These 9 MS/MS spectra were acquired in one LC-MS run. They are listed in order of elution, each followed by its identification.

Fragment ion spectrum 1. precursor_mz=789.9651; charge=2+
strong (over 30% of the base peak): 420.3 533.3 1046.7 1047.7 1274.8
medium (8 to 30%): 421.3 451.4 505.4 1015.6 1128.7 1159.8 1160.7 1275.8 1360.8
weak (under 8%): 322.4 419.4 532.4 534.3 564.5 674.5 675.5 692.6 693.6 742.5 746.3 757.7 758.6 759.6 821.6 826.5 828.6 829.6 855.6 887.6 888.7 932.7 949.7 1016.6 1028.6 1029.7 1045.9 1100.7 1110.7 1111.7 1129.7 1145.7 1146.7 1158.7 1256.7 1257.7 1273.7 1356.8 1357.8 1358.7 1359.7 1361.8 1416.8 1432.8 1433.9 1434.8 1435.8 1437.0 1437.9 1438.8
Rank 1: (itraq8)-DIPQEQLK(itraq8), 99%
Modifications: an iTRAQ 8-plex tag on the N-terminus and an iTRAQ 8-plex tag on K8 | Intensity explained: 71% | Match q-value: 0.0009 | Neutral mass: 1577.916 Da
Ion assignments: 420.3 (b1); 421.3 (b1 iso1); 451.4 (y1); 505.4 (a2); 533.3 (b2); 534.3 (b2 iso1); 564.5 (y2); 674.5 (y3-H2O); 675.5 (y3-NH3); 692.6 (y3); 693.6 (y3 iso1); 758.6 (b4); 759.6 (b4 iso1); 821.6 (y4); 887.6 (b5); 888.7 (b5 iso1); 932.7 (y5-NH3); 949.7 (y5); 1015.6 (b6); 1016.6 (b6 iso1); 1028.6 (y6-H2O); 1029.7 (y6-NH3); 1046.7 (y6); 1047.7 (y6 iso1); 1110.7 (b7-H2O); 1111.7 (b7-NH3); 1128.7 (b7); 1129.7 (b7 iso1); 1159.8 (y7); 1160.7 (y7 iso1)

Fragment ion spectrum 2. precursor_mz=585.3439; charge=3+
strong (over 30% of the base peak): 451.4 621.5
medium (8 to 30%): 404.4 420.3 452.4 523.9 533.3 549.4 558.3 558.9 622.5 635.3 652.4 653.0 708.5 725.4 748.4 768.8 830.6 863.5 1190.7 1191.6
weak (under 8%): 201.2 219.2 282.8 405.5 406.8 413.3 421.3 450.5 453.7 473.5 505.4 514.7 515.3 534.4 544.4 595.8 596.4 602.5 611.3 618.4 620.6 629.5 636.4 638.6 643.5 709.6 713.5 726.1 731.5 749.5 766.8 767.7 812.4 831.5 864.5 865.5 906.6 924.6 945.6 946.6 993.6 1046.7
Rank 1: (itraq8)-VEPTVDTSGIK(itraq8), 99%
Modifications: an iTRAQ 8-plex tag on the N-terminus and an iTRAQ 8-plex tag on K11 | Intensity explained: 61% | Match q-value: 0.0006 | Neutral mass: 1753.010 Da
Ion assignments: 282.8 (y2^2); 404.4 (b1); 406.8 (b5-H2O^2); 451.4 (y1); 452.4 (y1 iso1); 505.4 (a2); 523.9 (b7^2); 533.3 (b2); 534.4 (b2 iso1); 558.3 (b8-H2O^2); 611.3 (y9^2); 621.5 (y3); 622.5 (y3 iso1); 652.4 (b10^2); 708.5 (y4); 709.6 (y4 iso1); 713.5 (b4-H2O); 731.5 (b4); 830.6 (b5); 831.5 (b5 iso1); 906.6 (y6-H2O); 924.6 (y6); 945.6 (b6); 946.6 (b6 iso1); 1046.7 (b7); 1190.7 (b9); 1191.6 (b9 iso1)

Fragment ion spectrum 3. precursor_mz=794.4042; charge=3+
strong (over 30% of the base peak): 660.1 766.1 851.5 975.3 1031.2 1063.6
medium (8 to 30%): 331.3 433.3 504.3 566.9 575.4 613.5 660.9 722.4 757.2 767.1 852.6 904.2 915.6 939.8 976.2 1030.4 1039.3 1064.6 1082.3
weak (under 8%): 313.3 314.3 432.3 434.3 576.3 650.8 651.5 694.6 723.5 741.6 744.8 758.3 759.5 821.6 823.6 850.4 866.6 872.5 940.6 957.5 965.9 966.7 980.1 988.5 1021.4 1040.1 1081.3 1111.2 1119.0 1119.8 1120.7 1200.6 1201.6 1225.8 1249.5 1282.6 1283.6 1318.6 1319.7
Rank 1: (itraq8)-QAAFEPDGESLGTGLSADRR, 90%
Modifications: an iTRAQ 8-plex tag on the N-terminus | Intensity explained: 60% | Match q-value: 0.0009 | Neutral mass: 2380.191 Da
Ion assignments: 313.3 (y2-H2O); 331.3 (y2); 433.3 (b1); 434.3 (b1 iso1); 504.3 (b2); 566.9 (y11^2); 575.4 (b3); 576.3 (b3 iso1); 660.1 (y13^2); 722.4 (b4); 723.5 (b4 iso1); 766.1 (y15^2); 851.5 (b5); 852.6 (b5 iso1); 904.2 (y17^2); 915.6 (y9-NH3); 939.8 (y18^2); 975.3 (y19^2); 1063.6 (b7); 1064.6 (b7 iso1); 1249.5 (b9)

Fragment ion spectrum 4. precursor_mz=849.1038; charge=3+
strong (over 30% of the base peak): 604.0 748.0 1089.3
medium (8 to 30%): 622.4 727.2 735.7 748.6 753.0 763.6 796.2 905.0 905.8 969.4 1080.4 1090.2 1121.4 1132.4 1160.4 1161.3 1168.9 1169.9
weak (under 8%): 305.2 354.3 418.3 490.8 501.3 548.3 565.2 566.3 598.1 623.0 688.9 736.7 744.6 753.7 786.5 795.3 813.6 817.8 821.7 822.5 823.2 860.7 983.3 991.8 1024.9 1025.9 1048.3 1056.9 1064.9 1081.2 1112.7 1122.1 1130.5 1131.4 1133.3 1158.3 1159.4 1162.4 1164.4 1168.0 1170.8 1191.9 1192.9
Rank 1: (ac)-M(ox)DLFGDLPEPERAPRPSAGK(itraq8), 90%
Modifications: acetylation on the N-terminus, oxidation on M1 and an iTRAQ 8-plex tag on K20 | Intensity explained: 38% | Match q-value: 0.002 | Neutral mass: 2544.290 Da
Ion assignments: 305.2 (b2); 418.3 (b3); 565.2 (b4); 604.0 (y14^3); 622.4 (b5 or y9^2); 735.7 (y11^2); 748.0 (y18^3); 763.6 (y5); 905.0 (y14^2); 1064.9 (y17^2); 1121.4 (y18^2)

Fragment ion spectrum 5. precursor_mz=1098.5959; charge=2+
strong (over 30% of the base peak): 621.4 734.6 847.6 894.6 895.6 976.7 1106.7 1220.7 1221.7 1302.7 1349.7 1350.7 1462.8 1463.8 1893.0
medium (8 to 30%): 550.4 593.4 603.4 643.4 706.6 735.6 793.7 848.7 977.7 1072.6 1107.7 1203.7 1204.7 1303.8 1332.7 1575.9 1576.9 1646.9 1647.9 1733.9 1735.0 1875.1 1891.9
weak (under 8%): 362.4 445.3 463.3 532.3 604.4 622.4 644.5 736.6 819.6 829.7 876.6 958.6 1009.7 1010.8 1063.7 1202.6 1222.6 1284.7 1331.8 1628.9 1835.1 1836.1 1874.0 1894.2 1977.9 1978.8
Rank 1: (itraq8)-GTSALLENPDTGSVYVLR, 99%
Modifications: an iTRAQ 8-plex tag on the N-terminus | Intensity explained: 86% | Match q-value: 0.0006 | Neutral mass: 2195.177 Da
Ion assignments: 362.4 (b1); 445.3 (b2-H2O); 463.3 (b2); 550.4 (y4 or b3); 593.4 (a4); 603.4 (b4-H2O); 621.4 (b4); 622.4 (b4 iso1); 706.6 (a5); 734.6 (b5); 735.6 (b5 iso1); 793.7 (y7); 819.6 (a6); 829.7 (b6-H2O); 847.6 (b6); 848.7 (b6 iso1); 876.6 (y8-H2O); 894.6 (y8); 895.6 (y8 iso1); 958.6 (b7-H2O); 976.7 (b7); 977.7 (b7 iso1); 1009.7 (y9); 1010.8 (y9 iso1); 1072.6 (b8-H2O); 1106.7 (y10); 1107.7 (y10 iso1); 1202.6 (y11-H2O); 1203.7 (y11-NH3); 1204.7 (y11-NH3 iso1); 1220.7 (y11); 1221.7 (y11 iso1); 1284.7 (b10-H2O); 1302.7 (b10); 1303.8 (b10 iso1); 1331.8 (y12-H2O); 1332.7 (y12-NH3); 1349.7 (y12); 1350.7 (y12 iso1); 1462.8 (y13); 1463.8 (y13 iso1); 1575.9 (y14); 1576.9 (y14 iso1); 1646.9 (y15 or b14); 1733.9 (y16); 1835.1 (y17); 1836.1 (y17 iso1); 1891.9 (b16-NH3)

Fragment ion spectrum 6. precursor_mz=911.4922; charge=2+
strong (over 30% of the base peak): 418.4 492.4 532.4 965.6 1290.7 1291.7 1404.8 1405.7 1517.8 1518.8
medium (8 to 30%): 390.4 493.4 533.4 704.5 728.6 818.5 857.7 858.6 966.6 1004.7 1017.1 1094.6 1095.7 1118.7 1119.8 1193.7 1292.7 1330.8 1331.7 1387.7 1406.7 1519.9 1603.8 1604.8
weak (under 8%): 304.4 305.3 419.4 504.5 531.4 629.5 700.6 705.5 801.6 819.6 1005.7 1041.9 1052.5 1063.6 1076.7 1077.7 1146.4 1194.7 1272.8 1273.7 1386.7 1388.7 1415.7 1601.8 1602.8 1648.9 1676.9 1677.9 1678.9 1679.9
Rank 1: (itraq8)-INPVEFNPDFVAR, 99%
Modifications: an iTRAQ 8-plex tag on the N-terminus | Intensity explained: 77% | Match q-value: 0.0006 | Neutral mass: 1820.970 Da
Ion assignments: 390.4 (a1); 418.4 (b1); 419.4 (b1 iso1); 492.4 (y4); 493.4 (y4 iso1); 504.5 (a2); 532.4 (b2); 533.4 (b2 iso1); 629.5 (b3); 700.6 (a4); 704.5 (y6); 705.5 (y6 iso1); 728.6 (b4); 801.6 (y7-NH3); 818.5 (y7); 819.6 (y7 iso1); 857.7 (b5); 858.6 (b5 iso1); 965.6 (y8); 966.6 (y8 iso1); 1004.7 (b6); 1005.7 (b6 iso1); 1076.7 (y9-H2O); 1077.7 (y9-H2O iso1); 1094.6 (y9); 1095.7 (y9 iso1); 1118.7 (b7); 1119.8 (b7 iso1); 1193.7 (y10); 1194.7 (y10 iso1); 1272.8 (y11-H2O); 1290.7 (y11); 1291.7 (y11 iso1); 1330.8 (b9); 1331.7 (b9 iso1); 1386.7 (y12-H2O); 1387.7 (y12-NH3); 1388.7 (y12-NH3 iso1); 1404.8 (y12); 1405.7 (y12 iso1)

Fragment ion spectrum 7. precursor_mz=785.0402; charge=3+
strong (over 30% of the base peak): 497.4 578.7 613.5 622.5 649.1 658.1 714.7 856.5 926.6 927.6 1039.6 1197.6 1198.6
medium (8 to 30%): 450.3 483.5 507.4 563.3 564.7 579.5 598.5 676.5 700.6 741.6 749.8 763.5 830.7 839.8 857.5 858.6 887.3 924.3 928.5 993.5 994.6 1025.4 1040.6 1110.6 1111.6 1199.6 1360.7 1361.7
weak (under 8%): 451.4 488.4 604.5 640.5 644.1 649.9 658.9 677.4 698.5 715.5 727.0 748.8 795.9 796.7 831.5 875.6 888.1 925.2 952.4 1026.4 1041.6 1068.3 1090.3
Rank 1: (itraq8)-SDAYDHYSAIYSLLC(cam)DR, 99%
Modifications: an iTRAQ 8-plex tag on the N-terminus and carbamidomethylation on C15 | Intensity explained: 81% | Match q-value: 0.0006 | Neutral mass: 2352.099 Da
Ion assignments: 450.3 (y3); 497.4 (b6^2); 507.4 (b2); 563.3 (y4); 578.7 (b7^2); 613.5 (b8-H2O^2); 622.5 (b8^2); 649.1 (b9-H2O^2 or y16-H2O^3); 658.1 (b9^2); 676.5 (y5); 677.4 (y5 iso1); 714.7 (b10^2); 741.6 (b4); 749.8 (y12^2); 763.5 (y6); 795.9 (b11^2); 830.7 (b12-H2O^2); 839.8 (b12^2); 856.5 (b5); 857.5 (b5 iso1); 887.3 (b13-H2O^2); 924.3 (y15^2); 926.6 (y7); 927.6 (y7 iso1); 952.4 (b14^2); 993.5 (b6); 994.6 (b6 iso1); 1039.6 (y8); 1040.6 (y8 iso1); 1090.3 (b16^2); 1110.6 (y9); 1111.6 (y9 iso1); 1197.6 (y10); 1198.6 (y10 iso1); 1360.7 (y11); 1361.7 (y11 iso1)

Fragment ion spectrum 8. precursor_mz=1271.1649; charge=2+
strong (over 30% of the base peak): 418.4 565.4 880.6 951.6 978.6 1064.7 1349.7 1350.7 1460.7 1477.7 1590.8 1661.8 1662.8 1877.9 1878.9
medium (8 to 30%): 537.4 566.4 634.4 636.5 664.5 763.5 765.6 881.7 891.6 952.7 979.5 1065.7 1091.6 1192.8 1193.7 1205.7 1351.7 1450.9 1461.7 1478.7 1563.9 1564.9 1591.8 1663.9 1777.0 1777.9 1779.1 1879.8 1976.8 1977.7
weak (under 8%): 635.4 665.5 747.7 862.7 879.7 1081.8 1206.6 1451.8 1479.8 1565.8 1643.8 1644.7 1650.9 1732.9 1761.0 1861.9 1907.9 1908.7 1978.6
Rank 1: (itraq8)-LFVTDALQSGNISQESC(cam)VLR, 99%
Modifications: an iTRAQ 8-plex tag on the N-terminus and carbamidomethylation on C17 | Intensity explained: 89% | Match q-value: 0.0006 | Neutral mass: 2540.315 Da
Ion assignments: 418.4 (b1); 537.4 (a2); 565.4 (b2); 566.4 (b2 iso1); 634.4 (y5); 635.4 (y5 iso1); 636.5 (a3); 664.5 (b3); 665.5 (b3 iso1); 747.7 (b4-H2O); 763.5 (y6); 765.6 (b4); 862.7 (b5-H2O); 880.6 (b5); 881.7 (b5 iso1); 891.6 (y7); 951.6 (b6); 952.7 (b6 iso1); 978.6 (y8); 979.5 (y8 iso1); 1064.7 (b7); 1065.7 (b7 iso1); 1091.6 (y9); 1192.8 (b8); 1193.7 (b8 iso1); 1205.7 (y10); 1206.6 (y10 iso1); 1349.7 (y12); 1350.7 (y12 iso1); 1450.9 (b11); 1451.8 (b11 iso1); 1460.7 (y13-NH3); 1461.7 (y13-NH3 iso1); 1477.7 (y13); 1478.7 (y13 iso1); 1563.9 (b12); 1564.9 (b12 iso1); 1590.8 (y14); 1591.8 (y14 iso1); 1643.8 (y15-H2O); 1644.7 (y15-NH3); 1650.9 (b13); 1661.8 (y15); 1662.8 (y15 iso1); 1761.0 (b14-H2O); 1777.0 (y16); 1777.9 (y16 iso1); 1877.9 (y17); 1878.9 (y17 iso1)

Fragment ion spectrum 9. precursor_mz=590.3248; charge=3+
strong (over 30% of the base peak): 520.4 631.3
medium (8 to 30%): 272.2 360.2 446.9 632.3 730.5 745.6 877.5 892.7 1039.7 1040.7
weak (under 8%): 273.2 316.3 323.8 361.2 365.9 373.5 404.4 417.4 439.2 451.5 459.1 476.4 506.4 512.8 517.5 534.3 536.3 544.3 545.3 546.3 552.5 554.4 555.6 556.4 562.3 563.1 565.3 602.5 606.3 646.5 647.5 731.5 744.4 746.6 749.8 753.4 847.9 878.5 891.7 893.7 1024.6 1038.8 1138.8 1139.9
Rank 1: (itraq8)-VLEVFFVPM(ox)DPR, 99%
Modifications: an iTRAQ 8-plex tag on the N-terminus and oxidation on M9 | Intensity explained: 86% | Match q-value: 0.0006 | Neutral mass: 1767.953 Da
Ion assignments: 272.2 (y2); 316.3 (y5^2); 365.9 (y6^2); 373.5 (b4^2); 446.9 (b5^2); 512.8 (y8^2); 520.4 (b6^2); 631.3 (y5); 632.3 (y5 iso1); 646.5 (b3); 647.5 (b3 iso1); 730.5 (y6); 731.5 (y6 iso1); 745.6 (b4); 746.6 (b4 iso1); 877.5 (y7); 878.5 (y7 iso1); 892.7 (b5); 893.7 (b5 iso1); 1039.7 (b6); 1040.7 (b6 iso1); 1138.8 (b7); 1139.9 (b7 iso1)

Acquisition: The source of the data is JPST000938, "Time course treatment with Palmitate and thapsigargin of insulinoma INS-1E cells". Species: Rattus rattus. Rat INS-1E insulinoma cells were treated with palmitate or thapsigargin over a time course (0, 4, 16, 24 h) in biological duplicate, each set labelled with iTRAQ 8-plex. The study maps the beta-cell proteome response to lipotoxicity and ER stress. Proteins digested, iTRAQ 8-plex labelled, pooled, fractionated by liquid chromatography (fractions each run separately), analysed by LC-MS/MS on LTQ Orbitrap Velos. Sample details: material: INS-1E insulinoma cells; strain: INS-1E. Proteolysis was carried out with trypsin. Fragmentation was carried out by CID, with LTQ Orbitrap Velos as the instrument. Low-resolution MS/MS; allow 0.5 m/z on fragment masses.